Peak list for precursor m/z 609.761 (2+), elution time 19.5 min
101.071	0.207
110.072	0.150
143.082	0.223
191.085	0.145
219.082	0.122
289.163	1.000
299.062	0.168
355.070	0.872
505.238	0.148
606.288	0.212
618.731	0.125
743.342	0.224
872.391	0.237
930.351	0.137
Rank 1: SMQEHTTDNR 0.99
Modified residues: none
Calculated mass: 1217.5095 Da
Explained intensity: 62%
Bond coverage: 6 of 9
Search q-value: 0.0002
Organism: Mus musculus
Assigned peaks:
101.071,immonium Q
110.072,immonium H
191.085,a2
219.082,b2
289.163,y2
505.238,y4
606.288,y5
743.342,y6
872.391,y7

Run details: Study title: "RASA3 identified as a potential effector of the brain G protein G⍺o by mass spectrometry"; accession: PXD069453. The sample under study is from Mus musculus. Recorded for this sample: material: whole brain lysate immunoprecipitate; treatment: control IgG IP; extract: gel plug in-gel tryptic digest. The peptides come from proteins digested with trypsin. MS instrument: Q Exactive Plus.